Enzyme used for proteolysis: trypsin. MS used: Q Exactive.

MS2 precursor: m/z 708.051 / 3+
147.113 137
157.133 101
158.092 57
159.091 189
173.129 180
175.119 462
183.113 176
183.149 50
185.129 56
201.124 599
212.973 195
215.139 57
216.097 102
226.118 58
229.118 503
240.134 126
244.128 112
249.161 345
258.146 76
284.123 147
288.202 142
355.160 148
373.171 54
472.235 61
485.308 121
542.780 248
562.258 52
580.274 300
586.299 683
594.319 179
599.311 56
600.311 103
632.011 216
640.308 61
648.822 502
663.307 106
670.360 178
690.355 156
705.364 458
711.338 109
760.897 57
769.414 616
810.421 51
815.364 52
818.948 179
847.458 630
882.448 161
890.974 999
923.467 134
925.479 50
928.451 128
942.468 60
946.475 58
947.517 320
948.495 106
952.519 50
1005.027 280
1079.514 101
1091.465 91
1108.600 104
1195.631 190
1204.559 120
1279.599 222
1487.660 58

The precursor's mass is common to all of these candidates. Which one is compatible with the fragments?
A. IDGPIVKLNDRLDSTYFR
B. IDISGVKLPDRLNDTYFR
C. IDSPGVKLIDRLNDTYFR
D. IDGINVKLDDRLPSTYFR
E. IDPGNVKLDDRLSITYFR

The answer is B.

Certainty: almost certain
Explained peaks: 175.12 -> y(1), 586.30 -> y(4), 815.36 -> y(6), 928.45 -> y(7), 542.78 -> y(8)(2+), 648.82 -> y(10)(2+), 705.36 -> y(11)(2+), 769.41 -> y(12)(2+), 818.95 -> y(13)(2+), 847.46 -> y(14)(2+), 890.97 -> y(15)(2+), 594.32 -> y(15)(3+), 947.52 -> y(16)(2+), 632.01 -> y(16)(3+), 1005.03 -> y(17)(2+), 229.12 -> b(2), 158.09 -> y(1)-NH3, 1279.60 -> y(10)-NH3, 640.31 -> y(10)-NH3(2+), 760.90 -> y(12)-NH3(2+), 882.45 -> y(15)-NH3(2+), 201.12 -> a(2), 226.12 -> internal-SGV-H2O, 240.13 -> internal-ISG-H2O, 244.13 -> internal-SGV, 258.15 -> internal-ISG, 373.17 -> internal-DISG